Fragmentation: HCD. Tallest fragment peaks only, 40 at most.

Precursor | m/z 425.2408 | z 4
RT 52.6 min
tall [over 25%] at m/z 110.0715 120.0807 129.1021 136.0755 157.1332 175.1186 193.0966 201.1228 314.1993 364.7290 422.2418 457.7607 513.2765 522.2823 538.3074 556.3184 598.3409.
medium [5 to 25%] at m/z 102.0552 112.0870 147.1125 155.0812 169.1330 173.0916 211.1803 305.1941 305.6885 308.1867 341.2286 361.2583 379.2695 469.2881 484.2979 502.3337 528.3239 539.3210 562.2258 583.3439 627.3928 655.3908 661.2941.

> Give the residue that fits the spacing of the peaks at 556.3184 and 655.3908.
A residue mass of 99.0684, that of valine (V), matches the observed gap of 99.0724.

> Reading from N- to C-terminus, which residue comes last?
R (arginine).

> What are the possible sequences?
ALRQSVEADINGLRR (high, 99%)

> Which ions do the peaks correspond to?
{"364.73": "y6²⁺", "522.28": "y9²⁺", "457.76": "y8²⁺", "175.12": "y1", "556.32": "b5", "513.28": "y9-H2O²⁺", "598.34": "y5-NH3", "422.24": "y7²⁺", "157.13": "a2", "538.31": "b5-H2O", "528.32": "a5", "102.06": "Imm-E", "484.30": "y4-NH3", "627.39": "a6", "341.23": "b3", "308.19": "y5²⁺", "112.09": "Imm-R-NH3", "655.39": "b6", "469.29": "b4"}

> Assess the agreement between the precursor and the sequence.
The mass error is +0.5 ppm, as the calculated m/z is 425.2406.

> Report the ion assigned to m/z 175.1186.
What appears at m/z 175.1186 is y1, namely the last residue (R), charge 1+.